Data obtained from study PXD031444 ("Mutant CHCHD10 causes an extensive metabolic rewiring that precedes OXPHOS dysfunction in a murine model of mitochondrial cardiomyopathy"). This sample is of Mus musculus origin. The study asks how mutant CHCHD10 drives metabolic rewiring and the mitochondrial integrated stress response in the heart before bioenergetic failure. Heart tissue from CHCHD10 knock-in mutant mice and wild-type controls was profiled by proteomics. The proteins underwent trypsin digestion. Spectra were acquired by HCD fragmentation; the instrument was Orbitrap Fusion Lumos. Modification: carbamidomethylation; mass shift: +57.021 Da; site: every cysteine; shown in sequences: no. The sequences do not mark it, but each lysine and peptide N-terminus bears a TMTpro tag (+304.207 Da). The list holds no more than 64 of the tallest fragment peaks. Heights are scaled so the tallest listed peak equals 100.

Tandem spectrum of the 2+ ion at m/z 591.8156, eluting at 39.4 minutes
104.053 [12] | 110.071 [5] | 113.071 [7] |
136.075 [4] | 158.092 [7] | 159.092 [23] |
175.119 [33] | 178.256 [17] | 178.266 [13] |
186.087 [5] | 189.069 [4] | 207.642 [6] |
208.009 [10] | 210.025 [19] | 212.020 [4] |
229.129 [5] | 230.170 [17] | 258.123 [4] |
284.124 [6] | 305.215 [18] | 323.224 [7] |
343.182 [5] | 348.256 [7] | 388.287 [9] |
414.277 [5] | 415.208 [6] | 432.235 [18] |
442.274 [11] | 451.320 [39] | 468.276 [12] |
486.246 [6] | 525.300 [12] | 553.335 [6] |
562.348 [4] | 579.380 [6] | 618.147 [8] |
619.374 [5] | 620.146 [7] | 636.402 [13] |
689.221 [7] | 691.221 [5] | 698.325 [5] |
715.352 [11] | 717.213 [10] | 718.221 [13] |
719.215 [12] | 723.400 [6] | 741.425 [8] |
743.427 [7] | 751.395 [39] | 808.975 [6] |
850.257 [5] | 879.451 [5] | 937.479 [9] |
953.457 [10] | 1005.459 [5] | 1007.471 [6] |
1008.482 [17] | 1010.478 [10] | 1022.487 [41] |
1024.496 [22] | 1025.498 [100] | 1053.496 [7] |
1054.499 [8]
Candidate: YGPEWAR [0.95]
Modified residues: only the fixed ones
Elemental formula: C49[13C]7H80N12[15N]2O14
Cleavages seen: 5 of 6
Protein match: Uncharacterized protein C1orf198 homolog (Q8C3W1)
Taxon: Mus musculus
Measured neutral mass: 1181.617 Da
Assigned peaks:
- b4, 751.40
- y1, 175.12
- W immonium, 159.09
- y3, 432.24
- cleaved tag, 305.22
- b1, 468.28
- b2, 525.30
- y6, 715.35
- b5, 937.48
- y1-NH3, 158.09
- internal GPE, 284.12
- y3-NH3, 415.21
- a4, 723.40
- y6-NH3, 698.33
- y2-NH3, 229.13
- Y immonium, 136.08